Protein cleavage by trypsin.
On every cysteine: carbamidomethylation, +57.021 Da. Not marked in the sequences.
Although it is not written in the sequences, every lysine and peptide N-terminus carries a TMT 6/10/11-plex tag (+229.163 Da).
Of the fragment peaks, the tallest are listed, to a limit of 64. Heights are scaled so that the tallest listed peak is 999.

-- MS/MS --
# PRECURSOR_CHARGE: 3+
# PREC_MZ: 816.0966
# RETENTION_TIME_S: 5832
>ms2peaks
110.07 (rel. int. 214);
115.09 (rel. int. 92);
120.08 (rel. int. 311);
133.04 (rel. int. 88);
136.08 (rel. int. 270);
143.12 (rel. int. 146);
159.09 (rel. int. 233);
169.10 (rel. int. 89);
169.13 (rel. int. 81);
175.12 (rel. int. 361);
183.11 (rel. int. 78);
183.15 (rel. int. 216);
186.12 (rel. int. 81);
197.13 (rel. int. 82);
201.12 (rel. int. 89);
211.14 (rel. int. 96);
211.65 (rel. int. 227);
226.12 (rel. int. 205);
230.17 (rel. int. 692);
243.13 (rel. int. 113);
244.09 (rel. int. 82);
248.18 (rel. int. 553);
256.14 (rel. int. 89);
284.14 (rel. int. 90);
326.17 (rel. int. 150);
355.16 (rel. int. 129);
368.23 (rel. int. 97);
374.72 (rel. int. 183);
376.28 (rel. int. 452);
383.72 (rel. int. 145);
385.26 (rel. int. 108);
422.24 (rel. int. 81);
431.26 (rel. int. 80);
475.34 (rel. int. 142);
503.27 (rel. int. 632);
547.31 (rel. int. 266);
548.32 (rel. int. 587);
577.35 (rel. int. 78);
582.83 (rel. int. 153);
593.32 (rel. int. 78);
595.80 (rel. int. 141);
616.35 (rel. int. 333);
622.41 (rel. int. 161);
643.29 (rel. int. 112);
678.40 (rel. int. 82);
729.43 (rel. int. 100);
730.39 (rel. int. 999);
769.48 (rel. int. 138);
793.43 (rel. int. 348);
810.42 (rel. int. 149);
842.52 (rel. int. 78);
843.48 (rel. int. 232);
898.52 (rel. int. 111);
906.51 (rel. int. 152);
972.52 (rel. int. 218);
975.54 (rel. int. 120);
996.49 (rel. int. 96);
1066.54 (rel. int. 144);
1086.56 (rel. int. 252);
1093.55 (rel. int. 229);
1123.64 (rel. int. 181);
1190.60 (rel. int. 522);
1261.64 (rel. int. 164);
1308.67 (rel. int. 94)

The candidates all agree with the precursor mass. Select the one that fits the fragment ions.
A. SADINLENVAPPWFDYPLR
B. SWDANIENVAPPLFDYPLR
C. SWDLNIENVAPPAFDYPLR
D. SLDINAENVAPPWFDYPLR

A

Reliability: high, 99%
Assigned peaks:
ion	m/z
y1	175.12
y3	385.26
y4	548.32
y6	810.42
y7	996.49
y8	1093.55
y9	1190.60
y9^2	595.80
y10	1261.64
b3	503.27
b4	616.35
b5	730.39
b6	843.48
b7	972.52
b8	1086.56
y3-17	368.23
int(AP)	169.10
int(PL-28)	183.15
int(PL)	211.14
int(LE)	243.13
int(EN)	244.09
int(PW-28)	256.14
int(PW)	284.14
int(PPWFD)	643.29
imm F	120.08
imm Y	136.08
imm W	159.09
cleaved tag	230.17